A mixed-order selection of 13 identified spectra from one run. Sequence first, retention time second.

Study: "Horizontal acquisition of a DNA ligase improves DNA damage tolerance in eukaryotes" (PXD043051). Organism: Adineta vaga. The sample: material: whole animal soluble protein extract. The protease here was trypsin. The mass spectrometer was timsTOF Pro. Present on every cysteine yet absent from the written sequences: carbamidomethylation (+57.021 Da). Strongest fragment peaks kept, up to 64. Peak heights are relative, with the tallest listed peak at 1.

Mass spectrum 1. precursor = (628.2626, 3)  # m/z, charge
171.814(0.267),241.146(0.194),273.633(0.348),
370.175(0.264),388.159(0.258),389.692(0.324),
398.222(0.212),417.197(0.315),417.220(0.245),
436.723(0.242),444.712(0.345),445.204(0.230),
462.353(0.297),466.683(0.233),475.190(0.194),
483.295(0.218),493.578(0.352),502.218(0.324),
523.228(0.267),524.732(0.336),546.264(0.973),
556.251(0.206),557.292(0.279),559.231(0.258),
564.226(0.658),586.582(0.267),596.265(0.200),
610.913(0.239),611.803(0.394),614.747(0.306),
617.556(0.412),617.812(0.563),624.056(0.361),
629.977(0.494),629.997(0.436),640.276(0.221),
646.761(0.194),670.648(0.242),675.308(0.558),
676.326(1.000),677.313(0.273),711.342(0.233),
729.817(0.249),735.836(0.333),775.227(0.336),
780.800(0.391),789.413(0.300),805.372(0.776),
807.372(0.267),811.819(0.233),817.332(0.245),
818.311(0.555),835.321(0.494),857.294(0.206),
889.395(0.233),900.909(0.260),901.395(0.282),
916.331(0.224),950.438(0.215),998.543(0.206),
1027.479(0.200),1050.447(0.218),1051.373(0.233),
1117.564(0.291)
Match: FLHFMEENCEEQNR
Match probability: 90%
Assigned peaks: 273.633 -> y4(2+) | 398.222 -> b3 | 417.220 -> y3 | 466.683 -> y7-NH3(2+) | 475.190 -> y7(2+) | 524.732 -> b8(2+) | 546.264 -> y4 | 675.308 -> y5 | 676.326 -> b5 | 805.372 -> b6 | 811.819 -> y12(2+) | 817.332 -> y6-H2O | 818.311 -> y6-NH3
Retention time: 41.3 min

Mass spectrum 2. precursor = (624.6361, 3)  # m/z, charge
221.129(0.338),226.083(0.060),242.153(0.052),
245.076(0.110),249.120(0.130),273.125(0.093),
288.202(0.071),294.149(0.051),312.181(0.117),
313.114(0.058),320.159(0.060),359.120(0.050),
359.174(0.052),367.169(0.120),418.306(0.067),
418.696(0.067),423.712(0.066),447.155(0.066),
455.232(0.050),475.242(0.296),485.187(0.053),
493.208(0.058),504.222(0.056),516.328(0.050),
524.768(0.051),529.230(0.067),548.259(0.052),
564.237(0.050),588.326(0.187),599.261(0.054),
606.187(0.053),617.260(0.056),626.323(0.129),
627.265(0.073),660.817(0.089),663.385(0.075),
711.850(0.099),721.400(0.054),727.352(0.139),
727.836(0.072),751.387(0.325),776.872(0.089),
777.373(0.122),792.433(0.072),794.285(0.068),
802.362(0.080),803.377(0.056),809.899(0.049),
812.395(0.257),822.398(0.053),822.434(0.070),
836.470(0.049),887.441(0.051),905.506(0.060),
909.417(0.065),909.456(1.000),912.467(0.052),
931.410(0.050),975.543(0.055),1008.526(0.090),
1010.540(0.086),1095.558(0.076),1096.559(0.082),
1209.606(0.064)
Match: TFAVDENSVSAYLYHR
Match probability: 99%
Assigned peaks: 221.129 -> a2 | 245.076 -> int(DE) | 249.120 -> b2 | 312.181 -> y2 | 320.159 -> b3 | 359.120 -> int(DEN) | 455.232 -> y7(2+) | 475.242 -> y3 | 588.326 -> y4 | 660.817 -> y11-H2O(2+) | 751.387 -> y5 | 776.872 -> y13(2+) | 777.373 -> y13(2+)+i | 803.377 -> y14-H2O(2+) | 812.395 -> y14(2+) | 822.434 -> y6 | 909.456 -> y7 | 1008.526 -> y8 | 1095.558 -> y9 | 1096.559 -> y9+i | 1209.606 -> y10
Retention time: 63.3 min

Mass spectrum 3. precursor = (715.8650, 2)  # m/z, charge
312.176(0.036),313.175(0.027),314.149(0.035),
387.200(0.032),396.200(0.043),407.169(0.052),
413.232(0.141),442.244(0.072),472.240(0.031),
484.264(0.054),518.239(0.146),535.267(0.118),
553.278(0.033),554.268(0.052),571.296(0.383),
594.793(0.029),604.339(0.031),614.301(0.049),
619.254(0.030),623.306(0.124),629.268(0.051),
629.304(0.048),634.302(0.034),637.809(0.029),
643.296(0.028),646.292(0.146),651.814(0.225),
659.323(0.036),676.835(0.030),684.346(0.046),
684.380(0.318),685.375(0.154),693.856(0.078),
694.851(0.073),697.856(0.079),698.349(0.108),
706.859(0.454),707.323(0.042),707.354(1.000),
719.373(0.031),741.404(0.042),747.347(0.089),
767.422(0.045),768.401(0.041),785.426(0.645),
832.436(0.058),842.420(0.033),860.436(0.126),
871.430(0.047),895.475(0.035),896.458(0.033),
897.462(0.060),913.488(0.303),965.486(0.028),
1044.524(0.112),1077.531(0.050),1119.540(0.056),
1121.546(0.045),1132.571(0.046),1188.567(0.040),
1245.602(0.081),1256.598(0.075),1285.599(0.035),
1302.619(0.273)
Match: KGGGSMQTISATHR
Match probability: 99%
Assigned peaks: 312.176 -> y2 | 387.200 -> b5 | 396.200 -> y3-NH3 | 413.232 -> y3 | 484.264 -> y4 | 518.239 -> b6 | 553.278 -> y5-H2O | 554.268 -> y5-NH3 | 571.296 -> y5 | 594.793 -> y11(2+) | 614.301 -> y12-H2O(2+) | 623.306 -> y12(2+) | 629.268 -> b7-NH3 | 643.296 -> y13-NH3(2+) | 646.292 -> b7 | 651.814 -> y13(2+) | 684.380 -> y6 | 706.859 -> prec-H2O(2+) | 707.354 -> prec-NH3(2+) | 747.347 -> b8 | 767.422 -> y7-H2O | 768.401 -> y7-NH3 | 785.426 -> y7 | 832.436 -> a9 | 842.420 -> b9-H2O | 860.436 -> b9 | 895.475 -> y8-H2O | 896.458 -> y8-NH3 | 913.488 -> y8 | 1044.524 -> y9 | 1119.540 -> b12 | 1188.567 -> y11 | 1245.602 -> y12 | 1256.598 -> b13 | 1285.599 -> y13-NH3 | 1302.619 -> y13
Retention time: 3.0 min

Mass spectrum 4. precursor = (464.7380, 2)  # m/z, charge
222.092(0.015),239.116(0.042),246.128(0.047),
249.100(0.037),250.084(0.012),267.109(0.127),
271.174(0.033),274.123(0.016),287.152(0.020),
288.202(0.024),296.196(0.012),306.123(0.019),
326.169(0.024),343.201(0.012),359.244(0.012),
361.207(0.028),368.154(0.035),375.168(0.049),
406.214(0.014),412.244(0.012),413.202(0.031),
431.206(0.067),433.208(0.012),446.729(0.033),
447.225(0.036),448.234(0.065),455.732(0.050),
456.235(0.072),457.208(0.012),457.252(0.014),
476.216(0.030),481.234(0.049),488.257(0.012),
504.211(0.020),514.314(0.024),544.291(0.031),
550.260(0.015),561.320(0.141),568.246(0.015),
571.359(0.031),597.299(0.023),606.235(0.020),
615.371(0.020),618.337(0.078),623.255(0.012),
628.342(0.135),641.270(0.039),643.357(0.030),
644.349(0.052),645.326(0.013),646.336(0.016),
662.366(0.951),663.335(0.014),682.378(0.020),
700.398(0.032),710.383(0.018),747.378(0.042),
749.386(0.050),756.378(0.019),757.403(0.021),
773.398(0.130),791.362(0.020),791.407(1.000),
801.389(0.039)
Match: HETLCIR
Match probability: 99%
Assigned peaks: 239.116 -> a2 | 246.128 -> int(LC-CO) | 249.100 -> b2-H2O | 267.109 -> b2 | 271.174 -> y2-NH3 | 274.123 -> int(LC) | 288.202 -> y2 | 368.154 -> b3 | 375.168 -> int(TLC) | 431.206 -> y3-NH3 | 448.234 -> y3 | 455.732 -> prec-H2O(2+) | 481.234 -> b4 | 504.211 -> int(ETLC) | 544.291 -> y4-NH3 | 561.320 -> y4 | 623.255 -> b5-H2O | 641.270 -> b5 | 644.349 -> y5-H2O | 662.366 -> y5 | 773.398 -> y6-H2O | 791.407 -> y6
Retention time: 10.8 min

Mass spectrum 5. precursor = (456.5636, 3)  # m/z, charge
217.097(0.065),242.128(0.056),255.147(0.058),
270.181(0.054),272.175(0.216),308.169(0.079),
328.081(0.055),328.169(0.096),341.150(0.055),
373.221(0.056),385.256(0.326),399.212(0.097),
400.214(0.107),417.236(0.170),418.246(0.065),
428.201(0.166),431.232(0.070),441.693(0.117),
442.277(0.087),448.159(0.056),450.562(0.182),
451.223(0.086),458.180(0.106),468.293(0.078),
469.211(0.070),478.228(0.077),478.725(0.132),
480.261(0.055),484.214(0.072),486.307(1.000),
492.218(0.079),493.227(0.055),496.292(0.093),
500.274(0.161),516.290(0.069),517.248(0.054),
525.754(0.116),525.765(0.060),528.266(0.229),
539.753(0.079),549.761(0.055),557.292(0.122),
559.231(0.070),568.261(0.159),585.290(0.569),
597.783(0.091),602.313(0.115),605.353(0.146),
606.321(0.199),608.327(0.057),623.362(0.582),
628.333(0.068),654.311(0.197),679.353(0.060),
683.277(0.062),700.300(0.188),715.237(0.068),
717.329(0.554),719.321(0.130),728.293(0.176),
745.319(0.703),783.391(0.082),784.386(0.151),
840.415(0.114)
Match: RGWQGCHTLPR
Match probability: 99%
Assigned peaks: 255.147 -> y2-NH3 | 272.175 -> y2 | 385.256 -> y3 | 400.214 -> b3 | 441.693 -> b7(2+) | 450.562 -> prec-H2O(3+) | 468.293 -> y4-H2O | 486.307 -> y4 | 492.218 -> b8(2+) | 500.274 -> a4 | 528.266 -> b4 | 539.753 -> b9-H2O(2+) | 557.292 -> a5 | 568.261 -> b5-NH3 | 585.290 -> b5 | 597.783 -> y10-NH3(2+) | 605.353 -> y5-H2O | 623.362 -> y5 | 717.329 -> a6 | 728.293 -> b6-NH3 | 745.319 -> b6 | 783.391 -> y6 | 840.415 -> y7
Retention time: 12.1 min

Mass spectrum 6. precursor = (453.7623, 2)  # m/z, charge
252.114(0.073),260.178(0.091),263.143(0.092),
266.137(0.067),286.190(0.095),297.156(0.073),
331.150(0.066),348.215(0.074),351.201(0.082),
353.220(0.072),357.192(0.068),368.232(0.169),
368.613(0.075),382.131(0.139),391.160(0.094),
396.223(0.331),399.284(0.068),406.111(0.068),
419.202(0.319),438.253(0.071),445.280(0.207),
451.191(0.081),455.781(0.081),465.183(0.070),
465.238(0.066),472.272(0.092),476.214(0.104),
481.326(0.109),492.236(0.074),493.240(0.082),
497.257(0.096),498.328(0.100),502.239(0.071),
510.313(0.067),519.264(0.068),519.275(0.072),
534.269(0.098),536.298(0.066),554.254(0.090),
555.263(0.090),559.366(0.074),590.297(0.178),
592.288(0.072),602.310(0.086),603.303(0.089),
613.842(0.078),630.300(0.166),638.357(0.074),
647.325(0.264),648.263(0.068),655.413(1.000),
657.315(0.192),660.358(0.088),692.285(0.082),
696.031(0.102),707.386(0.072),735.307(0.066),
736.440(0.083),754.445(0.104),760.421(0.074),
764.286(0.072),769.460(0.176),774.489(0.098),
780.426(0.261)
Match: HNPIGQIK
Match probability: 99%
Assigned peaks: 252.114 -> b2 | 331.150 -> b3-H2O | 396.223 -> int(PIGQ) | 445.280 -> y4 | 502.239 -> b5-NH3 | 519.264 -> b5 | 630.300 -> b6-NH3 | 647.325 -> b6 | 655.413 -> y6 | 760.421 -> b7 | 769.460 -> y7
Retention time: 8.0 min

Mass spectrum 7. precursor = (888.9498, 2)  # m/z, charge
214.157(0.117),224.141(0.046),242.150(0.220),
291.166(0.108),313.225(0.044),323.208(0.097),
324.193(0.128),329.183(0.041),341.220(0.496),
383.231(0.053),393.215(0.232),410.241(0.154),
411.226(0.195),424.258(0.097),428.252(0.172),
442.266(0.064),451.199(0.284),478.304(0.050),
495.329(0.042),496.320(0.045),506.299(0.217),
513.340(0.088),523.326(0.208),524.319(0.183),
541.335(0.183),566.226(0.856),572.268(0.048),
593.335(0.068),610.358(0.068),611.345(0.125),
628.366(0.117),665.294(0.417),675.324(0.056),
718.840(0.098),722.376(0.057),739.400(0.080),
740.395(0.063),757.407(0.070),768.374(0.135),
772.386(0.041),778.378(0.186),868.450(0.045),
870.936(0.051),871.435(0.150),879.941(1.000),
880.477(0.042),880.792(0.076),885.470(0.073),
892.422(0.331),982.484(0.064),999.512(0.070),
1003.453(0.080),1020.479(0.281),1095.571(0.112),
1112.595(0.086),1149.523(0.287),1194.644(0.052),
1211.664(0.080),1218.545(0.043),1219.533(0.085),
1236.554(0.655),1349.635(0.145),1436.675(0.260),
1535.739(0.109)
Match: QLVSLSEQNLVDCSGK
Match probability: 99%
Assigned peaks: 214.157 -> a2 | 224.141 -> b2-H2O | 242.150 -> b2 | 291.166 -> y3 | 313.225 -> a3 | 323.208 -> b3-H2O | 324.193 -> b3-NH3 | 341.220 -> b3 | 410.241 -> b4-H2O | 411.226 -> b4-NH3 | 428.252 -> b4 | 451.199 -> y4 | 513.340 -> a5 | 523.326 -> b5-H2O | 541.335 -> b5 | 566.226 -> y5 | 610.358 -> b6-H2O | 611.345 -> b6-NH3 | 628.366 -> b6 | 665.294 -> y6 | 675.324 -> y12(2+) | 718.840 -> y13(2+) | 739.400 -> b7-H2O | 757.407 -> b7 | 768.374 -> y14(2+) | 778.378 -> y7 | 868.450 -> b8-NH3 | 879.941 -> prec-H2O(2+) | 885.470 -> b8 | 892.422 -> y8 | 982.484 -> b9-NH3 | 999.512 -> b9 | 1003.453 -> y9-NH3 | 1020.479 -> y9 | 1095.571 -> b10-NH3 | 1112.595 -> b10 | 1149.523 -> y10 | 1194.644 -> b11-NH3 | 1211.664 -> b11 | 1218.545 -> y11-H2O | 1219.533 -> y11-NH3 | 1236.554 -> y11 | 1349.635 -> y12 | 1436.675 -> y13 | 1535.739 -> y14
Retention time: 54.2 min

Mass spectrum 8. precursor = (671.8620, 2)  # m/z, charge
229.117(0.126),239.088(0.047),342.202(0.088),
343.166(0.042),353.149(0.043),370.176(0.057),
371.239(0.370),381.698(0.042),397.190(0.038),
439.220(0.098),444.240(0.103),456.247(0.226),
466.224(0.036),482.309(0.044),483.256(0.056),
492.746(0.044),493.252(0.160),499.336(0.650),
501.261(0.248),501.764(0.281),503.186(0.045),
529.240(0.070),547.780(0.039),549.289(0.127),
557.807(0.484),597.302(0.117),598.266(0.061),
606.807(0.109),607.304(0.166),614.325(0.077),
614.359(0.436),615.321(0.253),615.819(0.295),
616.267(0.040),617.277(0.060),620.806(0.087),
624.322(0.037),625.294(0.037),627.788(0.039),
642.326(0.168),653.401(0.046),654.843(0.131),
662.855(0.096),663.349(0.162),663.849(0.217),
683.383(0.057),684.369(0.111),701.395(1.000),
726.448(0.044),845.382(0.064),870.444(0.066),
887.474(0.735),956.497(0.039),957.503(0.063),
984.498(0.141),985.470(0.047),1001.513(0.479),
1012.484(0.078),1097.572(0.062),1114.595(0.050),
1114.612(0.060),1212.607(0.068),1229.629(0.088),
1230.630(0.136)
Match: IDINWSDKPVR
Match probability: 99%
Assigned peaks: 229.117 -> b2 | 342.202 -> b3 | 371.239 -> y3 | 439.220 -> b4-NH3 | 444.240 -> y7(2+) | 456.247 -> b4 | 482.309 -> y4-NH3 | 492.746 -> y8-NH3(2+) | 499.336 -> y4 | 501.261 -> y8(2+) | 501.764 -> y8(2+)+i | 503.186 -> int(NWSD) | 529.240 -> int(DINW) | 549.289 -> y9-NH3(2+) | 557.807 -> y9(2+) | 606.807 -> y10-NH3(2+) | 614.359 -> y5 | 615.321 -> y10(2+) | 615.819 -> y10(2+)+i | 624.322 -> b5-H2O | 625.294 -> b5-NH3 | 642.326 -> b5 | 662.855 -> prec-H2O(2+) | 663.349 -> prec-NH3(2+) | 663.849 -> prec-NH3(2+)+i | 683.383 -> y6-H2O | 684.369 -> y6-NH3 | 701.395 -> y6 | 870.444 -> y7-NH3 | 887.474 -> y7 | 984.498 -> y8-NH3 | 1001.513 -> y8 | 1097.572 -> y9-NH3 | 1114.595 -> y9 | 1212.607 -> y10-NH3 | 1229.629 -> y10
Retention time: 41.7 min

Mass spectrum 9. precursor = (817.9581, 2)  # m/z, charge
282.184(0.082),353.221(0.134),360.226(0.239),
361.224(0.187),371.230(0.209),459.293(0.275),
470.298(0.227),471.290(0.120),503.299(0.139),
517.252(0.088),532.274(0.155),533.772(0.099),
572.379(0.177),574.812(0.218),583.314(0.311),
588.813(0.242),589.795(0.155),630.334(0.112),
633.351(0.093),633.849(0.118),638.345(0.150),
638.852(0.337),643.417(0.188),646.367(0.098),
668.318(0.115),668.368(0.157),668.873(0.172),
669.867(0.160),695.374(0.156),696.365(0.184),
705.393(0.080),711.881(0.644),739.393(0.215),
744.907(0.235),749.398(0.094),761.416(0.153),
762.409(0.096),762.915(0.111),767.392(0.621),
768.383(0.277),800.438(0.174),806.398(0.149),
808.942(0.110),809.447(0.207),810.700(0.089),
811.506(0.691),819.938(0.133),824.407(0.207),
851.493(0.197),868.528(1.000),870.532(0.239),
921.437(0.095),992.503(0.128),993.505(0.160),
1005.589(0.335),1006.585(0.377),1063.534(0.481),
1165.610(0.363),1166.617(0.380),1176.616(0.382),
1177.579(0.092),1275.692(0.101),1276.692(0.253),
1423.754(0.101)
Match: IVSAVCHGPAALVNVK
Match probability: 99%
Assigned peaks: 282.184 -> b3-H2O | 353.221 -> b4-H2O | 360.226 -> y3 | 371.230 -> b4 | 459.293 -> y4 | 470.298 -> b5 | 503.299 -> y10(2+) | 532.274 -> b11(2+) | 572.379 -> y5 | 583.314 -> y11(2+) | 588.813 -> b12(2+) | 630.334 -> b6 | 638.345 -> b13(2+) | 643.417 -> y6 | 668.368 -> y13(2+) | 668.873 -> y13(2+)+i | 695.374 -> b14(2+) | 711.881 -> y14(2+) | 739.393 -> a7 | 744.907 -> b15(2+) | 761.416 -> y15(2+) | 767.392 -> b7 | 806.398 -> b8-H2O | 808.942 -> prec-H2O(2+) | 809.447 -> prec-NH3(2+) | 811.506 -> y8 | 824.407 -> b8 | 851.493 -> y9-NH3 | 868.528 -> y9 | 992.503 -> b10 | 993.505 -> b10+i | 1005.589 -> y10 | 1006.585 -> y10+i | 1063.534 -> b11 | 1165.610 -> y11 | 1166.617 -> y11+i | 1176.616 -> b12 | 1275.692 -> b13
Retention time: 38.7 min

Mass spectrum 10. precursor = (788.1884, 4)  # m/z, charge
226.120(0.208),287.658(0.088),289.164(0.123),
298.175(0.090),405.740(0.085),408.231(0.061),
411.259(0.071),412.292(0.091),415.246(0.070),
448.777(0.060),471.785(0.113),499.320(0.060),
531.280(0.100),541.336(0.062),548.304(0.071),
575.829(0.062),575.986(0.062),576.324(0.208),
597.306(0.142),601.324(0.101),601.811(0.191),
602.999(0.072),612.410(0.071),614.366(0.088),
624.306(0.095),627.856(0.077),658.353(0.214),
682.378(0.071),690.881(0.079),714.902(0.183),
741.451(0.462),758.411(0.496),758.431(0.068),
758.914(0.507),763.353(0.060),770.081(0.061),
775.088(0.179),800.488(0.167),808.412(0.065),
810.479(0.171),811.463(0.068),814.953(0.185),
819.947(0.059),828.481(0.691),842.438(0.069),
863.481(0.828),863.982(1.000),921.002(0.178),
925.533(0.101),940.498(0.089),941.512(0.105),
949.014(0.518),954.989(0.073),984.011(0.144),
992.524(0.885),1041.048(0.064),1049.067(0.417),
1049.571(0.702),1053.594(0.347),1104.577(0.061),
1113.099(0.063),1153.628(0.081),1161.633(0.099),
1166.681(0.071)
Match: KVALSLESPQLSGNPLSIIGELTIDRENR
Match probability: 99%
Assigned peaks: 226.120 -> int(PQ) | 287.658 -> y4(2+) | 289.164 -> y2 | 298.175 -> int(PLS) | 405.740 -> b8-H2O(2+) | 411.259 -> int(PLSI) | 412.292 -> b4 | 499.320 -> b5 | 575.986 -> y15(3+) | 601.811 -> y10(2+) | 612.410 -> b6 | 658.353 -> y11(2+) | 714.902 -> y12(2+) | 741.451 -> b7 | 758.411 -> y13(2+) | 758.914 -> y13(2+)+i | 800.488 -> a8 | 810.479 -> b8-H2O | 811.463 -> b8-NH3 | 814.953 -> y14(2+) | 828.481 -> b8 | 863.481 -> y15(2+) | 863.982 -> y15(2+)+i | 925.533 -> b9 | 940.498 -> y17-NH3(2+) | 949.014 -> y17(2+) | 984.011 -> y18-NH3(2+) | 992.524 -> y18(2+) | 1049.067 -> y19(2+) | 1049.571 -> y19(2+)+i | 1053.594 -> b10 | 1104.577 -> y20-NH3(2+) | 1113.099 -> y20(2+) | 1161.633 -> y21(2+) | 1166.681 -> b11
Retention time: 91.6 min

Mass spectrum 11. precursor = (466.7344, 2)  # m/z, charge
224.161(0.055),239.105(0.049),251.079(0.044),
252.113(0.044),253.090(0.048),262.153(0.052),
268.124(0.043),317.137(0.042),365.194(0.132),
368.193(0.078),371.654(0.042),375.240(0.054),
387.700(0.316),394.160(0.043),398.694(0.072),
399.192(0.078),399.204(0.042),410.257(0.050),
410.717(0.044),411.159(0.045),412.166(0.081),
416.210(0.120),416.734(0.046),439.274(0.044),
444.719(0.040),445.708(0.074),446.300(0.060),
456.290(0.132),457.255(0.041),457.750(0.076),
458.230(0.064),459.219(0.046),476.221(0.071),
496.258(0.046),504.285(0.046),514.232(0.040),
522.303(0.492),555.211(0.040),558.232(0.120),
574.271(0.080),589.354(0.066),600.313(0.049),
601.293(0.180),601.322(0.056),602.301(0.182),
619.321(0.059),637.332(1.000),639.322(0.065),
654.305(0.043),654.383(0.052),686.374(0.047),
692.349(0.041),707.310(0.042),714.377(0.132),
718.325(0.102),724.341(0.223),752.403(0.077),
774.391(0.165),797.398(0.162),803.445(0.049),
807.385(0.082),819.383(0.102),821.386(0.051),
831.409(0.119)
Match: TGHDFISR
Match probability: 99%
Assigned peaks: 262.153 -> y2 | 375.240 -> y3 | 387.700 -> y6(2+) | 411.159 -> b4 | 416.210 -> y7(2+) | 522.303 -> y4 | 558.232 -> b5 | 619.321 -> y5-H2O | 637.332 -> y5 | 774.391 -> y6 | 831.409 -> y7
Retention time: 10.4 min

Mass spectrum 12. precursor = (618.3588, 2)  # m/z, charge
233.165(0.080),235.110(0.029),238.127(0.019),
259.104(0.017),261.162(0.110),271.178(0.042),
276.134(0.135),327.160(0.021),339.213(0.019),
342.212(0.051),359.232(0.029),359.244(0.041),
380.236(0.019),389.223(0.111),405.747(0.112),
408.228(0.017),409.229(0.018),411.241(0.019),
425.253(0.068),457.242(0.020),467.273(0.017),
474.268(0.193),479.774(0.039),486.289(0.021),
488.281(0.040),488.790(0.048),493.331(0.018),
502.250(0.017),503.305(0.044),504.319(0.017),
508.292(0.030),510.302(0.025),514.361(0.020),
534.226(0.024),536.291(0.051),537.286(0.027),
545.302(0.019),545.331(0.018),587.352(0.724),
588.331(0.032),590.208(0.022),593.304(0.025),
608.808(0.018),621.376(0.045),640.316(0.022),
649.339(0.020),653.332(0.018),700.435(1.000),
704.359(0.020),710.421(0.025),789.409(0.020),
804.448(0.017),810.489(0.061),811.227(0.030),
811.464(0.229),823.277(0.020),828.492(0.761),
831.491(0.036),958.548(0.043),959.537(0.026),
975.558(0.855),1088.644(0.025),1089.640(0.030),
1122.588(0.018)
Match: FLFQIIDAIR
Match probability: 99%
Assigned peaks: 233.165 -> a2 | 261.162 -> b2 | 271.178 -> y2-NH3 | 276.134 -> int(FQ) | 342.212 -> y3-NH3 | 359.244 -> y3 | 380.236 -> a3 | 405.747 -> y7-H2O(2+) | 408.228 -> b3 | 457.242 -> y4-NH3 | 474.268 -> y4 | 479.774 -> y8-NH3(2+) | 488.281 -> y8(2+) | 508.292 -> a4 | 536.291 -> b4 | 587.352 -> y5 | 700.435 -> y6 | 810.489 -> y7-H2O | 811.464 -> y7-NH3 | 828.492 -> y7 | 958.548 -> y8-NH3 | 975.558 -> y8 | 1088.644 -> y9 | 1089.640 -> y9+i
Retention time: 88.7 min

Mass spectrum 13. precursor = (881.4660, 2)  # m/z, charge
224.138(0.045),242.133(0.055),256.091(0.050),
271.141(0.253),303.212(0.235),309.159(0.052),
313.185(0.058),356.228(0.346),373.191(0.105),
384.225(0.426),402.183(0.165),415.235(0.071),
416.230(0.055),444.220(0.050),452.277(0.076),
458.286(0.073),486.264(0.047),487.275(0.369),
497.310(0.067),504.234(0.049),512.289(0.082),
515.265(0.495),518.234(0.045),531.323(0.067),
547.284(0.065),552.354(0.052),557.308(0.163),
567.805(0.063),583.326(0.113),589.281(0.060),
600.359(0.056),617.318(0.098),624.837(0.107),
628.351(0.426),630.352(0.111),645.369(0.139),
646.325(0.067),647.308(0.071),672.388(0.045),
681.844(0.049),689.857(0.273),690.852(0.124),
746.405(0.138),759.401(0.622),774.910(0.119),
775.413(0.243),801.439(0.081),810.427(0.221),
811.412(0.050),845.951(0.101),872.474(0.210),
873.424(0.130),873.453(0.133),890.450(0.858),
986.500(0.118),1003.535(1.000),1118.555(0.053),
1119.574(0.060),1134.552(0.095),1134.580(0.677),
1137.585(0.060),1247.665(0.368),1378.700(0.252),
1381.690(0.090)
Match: AAAGIMLMIMNNLDRK
Match probability: 99%
Assigned peaks: 271.141 -> b4 | 303.212 -> y2 | 313.185 -> int(AAGI) | 356.228 -> a5 | 373.191 -> int(AGIM) | 384.225 -> b5 | 515.265 -> b6 | 531.323 -> y4 | 600.359 -> a7 | 628.351 -> b7 | 645.369 -> y5 | 689.857 -> y11(2+) | 746.405 -> y12(2+) | 759.401 -> b8 | 774.910 -> y13(2+) | 810.427 -> y14(2+) | 845.951 -> y15(2+) | 872.474 -> b9 | 873.424 -> y7-NH3 | 890.450 -> y7 | 986.500 -> y8-NH3 | 1003.535 -> y8 | 1134.580 -> y9 | 1247.665 -> y10 | 1378.700 -> y11
Retention time: 82.4 min